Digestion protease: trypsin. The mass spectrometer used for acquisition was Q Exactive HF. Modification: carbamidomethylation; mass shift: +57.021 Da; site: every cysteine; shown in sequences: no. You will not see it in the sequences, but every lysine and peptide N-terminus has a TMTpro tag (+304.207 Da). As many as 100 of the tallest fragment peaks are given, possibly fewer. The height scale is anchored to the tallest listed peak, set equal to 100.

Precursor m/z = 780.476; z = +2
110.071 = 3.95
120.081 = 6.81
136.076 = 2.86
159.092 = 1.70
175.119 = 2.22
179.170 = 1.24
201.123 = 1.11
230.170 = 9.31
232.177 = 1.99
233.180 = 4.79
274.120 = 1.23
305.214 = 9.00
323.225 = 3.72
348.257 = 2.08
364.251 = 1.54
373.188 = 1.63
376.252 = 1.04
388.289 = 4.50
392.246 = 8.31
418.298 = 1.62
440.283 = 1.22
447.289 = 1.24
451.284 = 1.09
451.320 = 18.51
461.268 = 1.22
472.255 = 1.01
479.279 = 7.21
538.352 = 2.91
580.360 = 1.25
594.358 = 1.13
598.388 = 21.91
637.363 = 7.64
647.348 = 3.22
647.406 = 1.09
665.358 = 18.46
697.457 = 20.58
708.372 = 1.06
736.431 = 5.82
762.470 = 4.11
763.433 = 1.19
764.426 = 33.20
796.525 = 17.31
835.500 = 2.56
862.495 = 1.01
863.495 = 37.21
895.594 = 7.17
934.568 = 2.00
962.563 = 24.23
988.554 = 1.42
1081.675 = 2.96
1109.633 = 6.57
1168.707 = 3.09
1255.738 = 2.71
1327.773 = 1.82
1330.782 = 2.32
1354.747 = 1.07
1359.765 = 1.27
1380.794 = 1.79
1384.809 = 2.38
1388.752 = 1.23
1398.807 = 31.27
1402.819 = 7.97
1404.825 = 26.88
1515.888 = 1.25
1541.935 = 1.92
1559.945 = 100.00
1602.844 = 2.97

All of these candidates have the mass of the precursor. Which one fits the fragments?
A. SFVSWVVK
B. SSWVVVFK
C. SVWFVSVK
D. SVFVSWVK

B, which is SSWVVVFK. Matched b and y ion counts: 4 for A, 14 for B, 4 for C and 4 for D.

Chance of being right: 99%
What each peak is:
- 120.081: F immonium
- 159.092: W immonium
- 274.120: internal SW
- 305.214: intact tag
- 364.251: a1
- 373.188: internal SWV
- 392.246: b1
- 451.284: a2
- 451.320: y1
- 461.268: b2-H2O
- 472.255: internal SWVV
- 479.279: b2
- 598.388: y2
- 637.363: a3
- 647.348: b3-H2O
- 665.358: b3
- 697.457: y3
- 736.431: a4
- 764.426: b4
- 796.525: y4
- 835.500: a5
- 863.495: b5
- 895.594: y5
- 934.568: a6
- 962.563: b6
- 1081.675: y6
- 1109.633: b7
- 1168.707: y7
- 1559.945: parent